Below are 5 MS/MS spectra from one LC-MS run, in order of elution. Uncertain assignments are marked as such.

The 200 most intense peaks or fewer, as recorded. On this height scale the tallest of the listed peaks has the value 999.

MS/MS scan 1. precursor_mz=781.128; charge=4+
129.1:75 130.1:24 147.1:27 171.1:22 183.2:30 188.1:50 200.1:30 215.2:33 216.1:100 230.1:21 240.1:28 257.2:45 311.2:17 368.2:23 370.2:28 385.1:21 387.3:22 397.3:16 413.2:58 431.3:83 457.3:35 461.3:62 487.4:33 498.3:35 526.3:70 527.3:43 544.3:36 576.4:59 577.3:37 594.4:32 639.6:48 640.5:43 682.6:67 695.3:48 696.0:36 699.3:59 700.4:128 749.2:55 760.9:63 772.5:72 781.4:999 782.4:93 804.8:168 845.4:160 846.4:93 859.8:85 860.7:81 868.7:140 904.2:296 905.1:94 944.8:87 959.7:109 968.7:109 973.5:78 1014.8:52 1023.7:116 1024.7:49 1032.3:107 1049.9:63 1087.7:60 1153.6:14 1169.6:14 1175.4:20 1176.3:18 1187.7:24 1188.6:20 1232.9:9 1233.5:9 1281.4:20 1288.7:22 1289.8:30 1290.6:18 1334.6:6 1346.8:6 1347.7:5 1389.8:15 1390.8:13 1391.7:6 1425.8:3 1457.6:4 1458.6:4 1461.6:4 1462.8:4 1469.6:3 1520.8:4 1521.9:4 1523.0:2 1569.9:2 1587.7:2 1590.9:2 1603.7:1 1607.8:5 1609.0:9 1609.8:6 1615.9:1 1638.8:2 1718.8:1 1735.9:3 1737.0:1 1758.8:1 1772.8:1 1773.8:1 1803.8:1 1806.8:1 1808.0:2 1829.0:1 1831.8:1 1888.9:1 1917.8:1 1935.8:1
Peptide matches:
1. NTNTINNGTQQQAQ(+0.98)SMTTTIKPGDDWKK (unlikely, 30%)
2. NTNTINNGTQQQ(+0.98)AQSMTTTIKPGDDWKK (unlikely, 30%)
3. NTNTINN(+0.98)GTQQQAQSMTTTIKPGDDWKK (unlikely, 25%)
4. NTNTINNGTQQ(+0.98)QAQSMTTTIKPGDDWKK (unlikely, 5%)
Too few site-determining ions to place the modification firmly.
Fragment ions, assuming the first:
y1-H2O 129.1
y1 147.1
a2 188.1
b2 216.1
y2-H2O 257.2
b4-H2O 413.2
b4 431.3
y3 461.3
y8^2 487.4
b5-H2O 526.3
b5 544.3
y4 576.4
y10^2 594.4
y12^2 695.3
y13^2 760.9
b7 772.5
y14^2 804.8
y7 845.4
y7 iso1 846.4
y15-H2O^2 or y23^3 859.8
y15^2 868.7
y16^2 904.2
y17^2 968.7
y8 973.5
y18-H2O^2 1023.7
y18^2 1032.3
y19-H2O^2 1087.7
y21^2 1175.4
y10 1187.7
y10 iso1 1188.6
y22^2 1232.9
y11 1288.7
y23^2 1289.8
y12 1389.8
y12 iso1 1390.8
y13 1520.8
y13 iso1 1521.9
y14 1607.8

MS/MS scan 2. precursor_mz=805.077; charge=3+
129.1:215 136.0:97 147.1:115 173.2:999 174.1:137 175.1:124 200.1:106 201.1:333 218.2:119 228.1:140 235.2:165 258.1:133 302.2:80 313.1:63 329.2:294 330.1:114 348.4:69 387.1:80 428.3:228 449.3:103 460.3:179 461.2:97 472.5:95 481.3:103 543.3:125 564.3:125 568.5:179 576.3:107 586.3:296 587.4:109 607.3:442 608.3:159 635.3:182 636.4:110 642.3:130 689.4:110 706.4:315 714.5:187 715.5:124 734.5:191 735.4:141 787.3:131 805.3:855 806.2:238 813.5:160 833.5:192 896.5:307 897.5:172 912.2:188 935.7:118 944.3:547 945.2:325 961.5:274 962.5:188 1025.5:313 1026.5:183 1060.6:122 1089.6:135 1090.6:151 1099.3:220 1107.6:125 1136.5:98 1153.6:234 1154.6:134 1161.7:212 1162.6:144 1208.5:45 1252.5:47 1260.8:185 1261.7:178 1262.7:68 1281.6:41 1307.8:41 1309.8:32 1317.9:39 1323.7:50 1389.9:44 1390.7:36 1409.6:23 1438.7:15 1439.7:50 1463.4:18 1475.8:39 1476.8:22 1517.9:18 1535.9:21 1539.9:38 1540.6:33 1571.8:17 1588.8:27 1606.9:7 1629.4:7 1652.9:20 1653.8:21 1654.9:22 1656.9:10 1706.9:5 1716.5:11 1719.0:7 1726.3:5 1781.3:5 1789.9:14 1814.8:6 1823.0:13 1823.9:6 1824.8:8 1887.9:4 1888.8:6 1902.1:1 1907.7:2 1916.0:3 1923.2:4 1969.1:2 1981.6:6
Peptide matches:
1. TVQVVPHITDAVQEW(+3.99)VM(+15.99)NQAK (probable, 90%)
Fragment ions:
y1-H2O 129.1
y1 147.1
a2 173.2
y2-H2O 200.1
b2 201.1
y2 218.2
b3 329.2
b4 428.3
y4 460.3
y5 607.3
y5 iso1 608.3
y6-NH3 689.4
y6 706.4
y7 896.5
y7 iso1 897.5
y16^2 944.3
y8 1025.5
y8 iso1 1026.5
b19-H2O^2 1089.6
b10 1090.6
y9-NH3 1136.5
y9 1153.6
y9 iso1 1154.6
b11 1161.7
b11 iso1 1162.6
b12 1260.8
b12 iso1 1261.7
y11 1323.7
y12 1438.7
b14 1517.9
y13 1539.9
y14 1652.9
y14 iso1 1653.8
y15 1789.9

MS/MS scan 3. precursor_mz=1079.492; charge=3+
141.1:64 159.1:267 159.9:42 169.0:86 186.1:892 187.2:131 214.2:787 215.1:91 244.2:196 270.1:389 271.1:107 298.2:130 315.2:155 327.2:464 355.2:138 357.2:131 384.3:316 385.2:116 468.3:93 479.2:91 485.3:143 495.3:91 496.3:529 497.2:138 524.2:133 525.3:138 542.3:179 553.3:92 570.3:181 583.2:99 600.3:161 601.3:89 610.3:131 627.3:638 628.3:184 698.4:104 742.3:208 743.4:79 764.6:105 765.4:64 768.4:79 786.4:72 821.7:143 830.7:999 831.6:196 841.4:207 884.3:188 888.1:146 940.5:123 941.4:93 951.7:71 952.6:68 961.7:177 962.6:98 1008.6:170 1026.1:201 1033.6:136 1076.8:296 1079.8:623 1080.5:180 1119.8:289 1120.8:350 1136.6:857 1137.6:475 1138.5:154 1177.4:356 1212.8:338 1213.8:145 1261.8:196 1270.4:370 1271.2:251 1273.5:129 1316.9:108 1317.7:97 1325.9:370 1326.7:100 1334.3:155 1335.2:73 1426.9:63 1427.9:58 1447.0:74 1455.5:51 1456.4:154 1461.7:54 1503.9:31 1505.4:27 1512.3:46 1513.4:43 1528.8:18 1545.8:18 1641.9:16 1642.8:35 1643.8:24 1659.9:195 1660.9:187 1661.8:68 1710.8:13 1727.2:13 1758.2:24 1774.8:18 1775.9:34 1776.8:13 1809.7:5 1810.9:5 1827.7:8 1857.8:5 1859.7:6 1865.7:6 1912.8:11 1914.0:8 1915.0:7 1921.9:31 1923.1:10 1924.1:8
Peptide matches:
1. NVLGWQDANSTEFDPTTSHPVVVDMPEHN (confident, 99%)
Fragment ions:
imm(W) 159.1
a2 186.1
b2 214.2
y2 270.1
b3 327.2
b4 384.3
b4 iso1 385.2
y4-NH3 479.2
y4 496.3
y4 iso1 497.2
a5 542.3
b5-NH3 553.3
b5 570.3
y5-NH3 610.3
y5 627.3
y5 iso1 628.3
b6 698.4
y6 742.3
y6 iso1 743.4
y15-H2O^2 821.7
y15^2 830.7
y7 841.4
y16^2 888.1
y8 940.5
y8 iso1 941.4
y17^2 961.7
y27^3 1008.6
y18^2 1026.1
y19^2 1076.8
y20^2 1119.8
y10 1136.6
y10 iso1 1137.6
y21^2 1177.4
y22^2 1212.8
y23^2 1270.4
y11 1273.5
y24^2 1334.3
y26^2 1455.5
y13 1461.7
y27^2 1512.3
y15-NH3 1642.8
y15-NH3 iso1 1643.8
y15 1659.9
y15 iso1 1660.9
y16 1774.8
b16 1775.9
b16 iso1 1776.8
y17 1921.9

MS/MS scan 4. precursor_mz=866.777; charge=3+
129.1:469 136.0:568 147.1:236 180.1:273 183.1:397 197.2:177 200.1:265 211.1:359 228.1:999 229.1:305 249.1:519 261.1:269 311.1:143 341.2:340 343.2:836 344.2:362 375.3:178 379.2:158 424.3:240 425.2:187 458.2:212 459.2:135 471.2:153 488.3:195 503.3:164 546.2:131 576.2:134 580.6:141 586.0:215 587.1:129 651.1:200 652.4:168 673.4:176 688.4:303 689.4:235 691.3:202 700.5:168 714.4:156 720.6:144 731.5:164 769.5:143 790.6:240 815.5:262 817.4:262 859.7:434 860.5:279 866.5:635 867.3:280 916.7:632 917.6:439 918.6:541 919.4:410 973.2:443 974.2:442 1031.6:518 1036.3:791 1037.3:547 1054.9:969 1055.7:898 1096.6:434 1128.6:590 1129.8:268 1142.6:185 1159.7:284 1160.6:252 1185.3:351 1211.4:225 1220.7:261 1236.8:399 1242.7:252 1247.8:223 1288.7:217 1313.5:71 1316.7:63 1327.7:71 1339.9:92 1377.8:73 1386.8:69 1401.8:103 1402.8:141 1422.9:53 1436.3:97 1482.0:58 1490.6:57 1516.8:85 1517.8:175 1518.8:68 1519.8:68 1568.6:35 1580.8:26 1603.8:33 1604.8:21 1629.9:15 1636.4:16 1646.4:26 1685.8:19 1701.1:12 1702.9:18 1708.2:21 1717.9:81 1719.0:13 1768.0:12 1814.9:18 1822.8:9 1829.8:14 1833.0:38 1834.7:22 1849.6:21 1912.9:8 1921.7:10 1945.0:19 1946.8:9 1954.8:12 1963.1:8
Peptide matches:
1. LNLM(+15.99)YIDSIDLEKITETEDPVK at M+3 (confident, 99%)
Fragment ions:
y1-H2O 129.1
imm(Y) 136.0
y1 147.1
a2 200.1
b2 228.1
b3 341.2
y3 343.2
y4 458.2
b4-NH3 471.2
b4 488.3
y10^2 580.6
y6 688.4
y14^2 815.5
y7 817.4
y16^2 916.7
y8 918.6
y17^2 973.2
y9 1031.6
y18^2 1054.9
y10-NH3 1142.6
y10 1159.7
y10 iso1 1160.6
y11 1288.7
y12 1401.8
y13 1516.8
y14 1629.9
y17 1945.0

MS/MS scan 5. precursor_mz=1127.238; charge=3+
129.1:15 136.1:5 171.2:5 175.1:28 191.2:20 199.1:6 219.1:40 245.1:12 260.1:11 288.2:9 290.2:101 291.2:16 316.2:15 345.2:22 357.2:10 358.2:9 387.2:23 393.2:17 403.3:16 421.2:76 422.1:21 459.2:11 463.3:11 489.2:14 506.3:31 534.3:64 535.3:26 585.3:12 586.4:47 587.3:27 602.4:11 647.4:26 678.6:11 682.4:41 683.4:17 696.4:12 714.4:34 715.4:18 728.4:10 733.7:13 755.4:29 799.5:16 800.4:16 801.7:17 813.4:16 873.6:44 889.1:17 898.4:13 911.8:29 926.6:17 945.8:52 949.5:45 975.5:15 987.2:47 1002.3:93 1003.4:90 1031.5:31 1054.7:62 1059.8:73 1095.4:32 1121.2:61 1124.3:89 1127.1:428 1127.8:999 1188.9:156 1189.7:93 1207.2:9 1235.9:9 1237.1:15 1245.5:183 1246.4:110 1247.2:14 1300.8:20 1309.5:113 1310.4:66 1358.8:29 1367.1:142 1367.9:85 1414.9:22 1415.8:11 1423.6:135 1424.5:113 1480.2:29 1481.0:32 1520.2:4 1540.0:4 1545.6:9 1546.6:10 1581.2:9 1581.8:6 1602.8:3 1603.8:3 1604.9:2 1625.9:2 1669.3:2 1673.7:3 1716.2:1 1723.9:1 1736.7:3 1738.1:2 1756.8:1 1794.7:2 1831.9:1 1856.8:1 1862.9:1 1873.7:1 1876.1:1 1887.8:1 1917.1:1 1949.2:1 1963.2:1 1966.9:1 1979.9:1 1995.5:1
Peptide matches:
1. AFAMIIDKLEEDINSSMTN(+0.98)STAASRPPVTLR (possible, 45%)
Fragment ions:
y1 175.1
a2 191.2
b2 219.1
y2 288.2
b3 290.2
a4 393.2
b4-H2O 403.3
b4 421.2
b4 iso1 422.1
y8^2 463.3
a5 506.3
b5 534.3
b5 iso1 535.3
y5 585.3
b6 647.4
y6 682.4
y6 iso1 683.4
y17^2 889.1
y25^3 911.8
y26^3 949.5
a9 975.5
y27^3 987.2
y19^2 1002.3
y20^2 1059.8
p-H2O^3 1121.2
y21^2 1124.3
y22^2 1188.9
y23^2 1245.5
y24-H2O^2 1300.8
y24^2 1309.5
y25^2 1367.1
y26-H2O^2 1414.9
y26^2 1423.6
y27^2 1480.2
y28^2 1545.6
b29^2 1546.6
y29^2 1581.2
y15 1602.8

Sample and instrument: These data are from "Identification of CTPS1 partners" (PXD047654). Biological source: Homo sapiens. The proteins were cleaved with trypsin. Spectra from Orbitrap Fusion, fragmentation method HCD. Fragment masses are of low resolution, good to about 0.5 m/z.